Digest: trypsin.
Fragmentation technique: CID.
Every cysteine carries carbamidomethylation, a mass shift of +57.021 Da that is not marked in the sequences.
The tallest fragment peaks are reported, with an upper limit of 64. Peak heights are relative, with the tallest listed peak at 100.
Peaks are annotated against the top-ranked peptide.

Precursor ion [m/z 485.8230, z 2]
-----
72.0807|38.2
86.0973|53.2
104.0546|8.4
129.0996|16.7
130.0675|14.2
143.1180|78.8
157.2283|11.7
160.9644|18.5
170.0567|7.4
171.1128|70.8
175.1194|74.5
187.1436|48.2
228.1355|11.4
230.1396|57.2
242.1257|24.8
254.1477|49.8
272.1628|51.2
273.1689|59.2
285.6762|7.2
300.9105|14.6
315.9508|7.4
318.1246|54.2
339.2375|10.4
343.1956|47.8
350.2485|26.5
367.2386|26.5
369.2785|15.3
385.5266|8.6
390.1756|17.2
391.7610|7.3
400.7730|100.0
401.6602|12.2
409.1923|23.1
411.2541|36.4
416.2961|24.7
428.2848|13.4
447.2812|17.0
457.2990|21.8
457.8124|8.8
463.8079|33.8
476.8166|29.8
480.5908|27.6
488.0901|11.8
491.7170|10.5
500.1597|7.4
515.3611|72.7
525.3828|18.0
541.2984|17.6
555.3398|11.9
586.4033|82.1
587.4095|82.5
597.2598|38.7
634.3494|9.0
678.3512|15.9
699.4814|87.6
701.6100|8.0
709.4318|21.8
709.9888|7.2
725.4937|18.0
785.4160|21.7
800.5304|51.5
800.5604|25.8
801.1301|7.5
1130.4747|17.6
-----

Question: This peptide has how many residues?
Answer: Residues: 9.

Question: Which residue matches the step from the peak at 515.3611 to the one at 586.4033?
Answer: The gap is 71.0422, which matches alanine (A), residue mass 71.0371.

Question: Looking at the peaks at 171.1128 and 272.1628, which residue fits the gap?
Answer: The observed gap, 101.0500, agrees with the residue mass of threonine (T), 101.0477.

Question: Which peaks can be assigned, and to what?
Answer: [(175.1194, "y1 +R"), (416.2961, "y3 +LK"), (515.3611, "y4 +V"), (586.4033, "y5 +A"), (699.4814, "y6 +L"), (350.2485, "y6++"), (800.5304, "y7 +T"), (400.7730, "y7++"), (171.1128, "b2 +GL"), (272.1628, "b3 +T"), (555.3398, "b6 +LAV"), (391.7610, "y7-H2O++"), (254.1477, "b3-H2O"), (367.2386, "b4-H2O"), (143.1180, "a2"), (476.8166, "precursor-H2O++"), (72.0807, "imm. V"), (86.0973, "imm. L/I")]

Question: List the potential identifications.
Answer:
#1 GLTLAVLKR (confidence 0.99)